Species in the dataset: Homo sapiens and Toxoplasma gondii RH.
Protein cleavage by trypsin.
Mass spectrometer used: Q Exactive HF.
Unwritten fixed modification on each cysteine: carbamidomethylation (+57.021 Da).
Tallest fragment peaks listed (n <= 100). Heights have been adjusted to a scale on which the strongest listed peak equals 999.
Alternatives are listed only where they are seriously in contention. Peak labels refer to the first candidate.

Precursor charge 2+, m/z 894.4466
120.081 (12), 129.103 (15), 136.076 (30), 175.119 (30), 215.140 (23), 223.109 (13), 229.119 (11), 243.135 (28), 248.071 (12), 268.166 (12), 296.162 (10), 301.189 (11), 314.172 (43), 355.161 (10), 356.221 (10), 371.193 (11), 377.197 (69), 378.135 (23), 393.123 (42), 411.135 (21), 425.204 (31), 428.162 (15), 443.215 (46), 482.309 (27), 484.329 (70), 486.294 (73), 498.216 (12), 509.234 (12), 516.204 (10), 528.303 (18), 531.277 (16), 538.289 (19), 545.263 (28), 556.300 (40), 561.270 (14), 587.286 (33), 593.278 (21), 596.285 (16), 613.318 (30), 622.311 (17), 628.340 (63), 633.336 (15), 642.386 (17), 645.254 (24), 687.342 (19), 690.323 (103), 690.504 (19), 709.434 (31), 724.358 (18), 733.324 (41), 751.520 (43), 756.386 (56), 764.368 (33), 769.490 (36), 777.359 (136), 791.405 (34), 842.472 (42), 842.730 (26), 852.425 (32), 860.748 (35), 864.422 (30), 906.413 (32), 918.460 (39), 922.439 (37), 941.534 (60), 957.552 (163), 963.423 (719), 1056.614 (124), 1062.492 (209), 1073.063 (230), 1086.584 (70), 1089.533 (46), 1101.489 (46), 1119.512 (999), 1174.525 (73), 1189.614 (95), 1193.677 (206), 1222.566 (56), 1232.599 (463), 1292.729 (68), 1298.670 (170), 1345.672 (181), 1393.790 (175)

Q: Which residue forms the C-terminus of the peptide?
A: R = arginine.

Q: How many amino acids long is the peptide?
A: A total of 17 residues.

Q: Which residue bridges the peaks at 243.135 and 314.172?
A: The match is alanine (A): gap 71.037, residue mass 71.037.

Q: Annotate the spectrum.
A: y1+ 175.119, y3+ 377.197, y5+ 593.278, y6+ 690.323, y7+ 777.359, y9+ 963.423, y10+ 1062.492, y11+ 1119.512, y12+ 1232.599, y13+ 1345.672, b2+ 243.135, b3+ 314.172, b4+ 443.215, b5+ 556.300, b3-H2O+ 296.162, b4-H2O+ 425.204, b5-H2O+ 538.289, a2+ 215.140, a5+ 528.303, int. ELL 356.221

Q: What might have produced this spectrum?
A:
1. ELAELLGVGESPTDAMR, 0.99

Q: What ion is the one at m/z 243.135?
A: The signal at m/z 243.135 is annotated b2+: the first 2 residues (EL), charge 1+.